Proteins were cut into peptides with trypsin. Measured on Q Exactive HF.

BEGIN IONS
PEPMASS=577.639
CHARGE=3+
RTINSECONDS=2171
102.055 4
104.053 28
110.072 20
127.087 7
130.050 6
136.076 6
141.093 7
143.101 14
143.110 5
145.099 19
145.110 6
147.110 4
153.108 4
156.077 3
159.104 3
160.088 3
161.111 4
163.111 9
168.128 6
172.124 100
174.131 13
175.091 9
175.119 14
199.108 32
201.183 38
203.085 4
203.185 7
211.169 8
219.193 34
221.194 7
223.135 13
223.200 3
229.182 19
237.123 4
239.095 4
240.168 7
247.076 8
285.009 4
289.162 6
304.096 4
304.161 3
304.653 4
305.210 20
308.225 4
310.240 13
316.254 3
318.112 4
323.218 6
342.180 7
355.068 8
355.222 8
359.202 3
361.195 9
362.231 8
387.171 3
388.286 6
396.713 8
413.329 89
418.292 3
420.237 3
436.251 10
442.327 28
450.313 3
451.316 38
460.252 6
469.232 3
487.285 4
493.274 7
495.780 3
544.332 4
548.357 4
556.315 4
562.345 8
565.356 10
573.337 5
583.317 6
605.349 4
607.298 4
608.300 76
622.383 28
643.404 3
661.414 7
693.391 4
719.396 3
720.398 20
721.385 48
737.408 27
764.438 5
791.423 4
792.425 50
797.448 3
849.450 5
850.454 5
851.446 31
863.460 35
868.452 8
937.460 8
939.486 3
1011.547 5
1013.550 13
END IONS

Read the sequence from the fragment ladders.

For the precursor at m/z 577.639 in charge state 3+, the neutral mass is 1729.895 Da.

y ladder, starting at 19.018 for water plus a proton, read from the C-terminus:
y1 451.316: +432.298 = K(+304.21)
y2 565.356: +114.040 = N
y3 622.383: +57.027 = G
y4 737.408: +115.025 = D
y5 868.452: +131.044 = M
y6 939.486: +71.034 = A
End of the y ladder to MH+: 791.42 = a gap that this step does not resolve

Here is the b series, read from the N-terminus and starting from a proton (1.007):
b1 362.231: +361.224 = G with the terminal +304.21
b2 493.274: +131.043 = M
b3 608.300: +115.026 = D
b4 721.385: +113.085 = L/I
b5 792.425: +71.040 = A
b6 863.460: +71.035 = A

Matched peptide: [iTRAQ8plex]-GMDLAAMDGNK[iTRAQ8plex]. Calculated mass: 1729.895 Da. The ladders do not distinguish L from I.

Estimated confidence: 99%
Fragment annotation:
mz,ion
104.053,immonium M
304.096,internal-MDG
305.210,whole tag
318.112,internal-AMD
362.231,b1
451.316,y1
493.274,b2
565.356,y2
605.349,y3-NH3
608.300,b3
622.383,y3
693.391,a4
719.396,y4-H2O
721.385,b4
737.408,y4
792.425,b5
863.460,b6
868.452,y5
939.486,y6